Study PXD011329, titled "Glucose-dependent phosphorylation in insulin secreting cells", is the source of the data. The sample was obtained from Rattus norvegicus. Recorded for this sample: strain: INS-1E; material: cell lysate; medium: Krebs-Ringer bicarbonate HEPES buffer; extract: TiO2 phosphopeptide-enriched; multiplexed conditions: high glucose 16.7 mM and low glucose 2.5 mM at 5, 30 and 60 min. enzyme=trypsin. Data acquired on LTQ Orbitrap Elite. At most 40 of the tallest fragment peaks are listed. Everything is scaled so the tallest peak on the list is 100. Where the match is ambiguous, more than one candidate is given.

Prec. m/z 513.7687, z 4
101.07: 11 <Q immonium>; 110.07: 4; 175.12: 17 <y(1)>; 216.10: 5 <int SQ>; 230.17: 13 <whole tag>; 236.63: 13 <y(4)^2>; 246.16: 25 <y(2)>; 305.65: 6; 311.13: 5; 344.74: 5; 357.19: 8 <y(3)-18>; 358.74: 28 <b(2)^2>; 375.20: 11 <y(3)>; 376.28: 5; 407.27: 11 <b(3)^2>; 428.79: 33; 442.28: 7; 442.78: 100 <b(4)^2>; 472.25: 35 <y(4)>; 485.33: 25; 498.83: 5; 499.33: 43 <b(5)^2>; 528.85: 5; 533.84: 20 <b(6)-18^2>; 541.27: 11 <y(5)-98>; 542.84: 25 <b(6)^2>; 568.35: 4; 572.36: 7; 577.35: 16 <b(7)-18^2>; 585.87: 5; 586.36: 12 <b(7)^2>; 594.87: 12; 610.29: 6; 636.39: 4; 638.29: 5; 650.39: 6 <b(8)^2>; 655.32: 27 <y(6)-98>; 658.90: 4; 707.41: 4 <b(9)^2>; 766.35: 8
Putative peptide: [TMT6plex]-K[TMT6plex]EPAISSQNS[Phospho]PEAR
Confidence in the match: near certain, 99%
PTMs: a TMT 6/10/11-plex tag on the N-terminus, a TMT 6/10/11-plex tag on K1 and phosphorylation on S10
Mass error: +0.1 ppm
Explained intensity: 74%
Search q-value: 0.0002
Protein's organism: Rattus norvegicus
Neutral mass: 2051.046 Da
Residues whose order the peaks leave open: K1-E2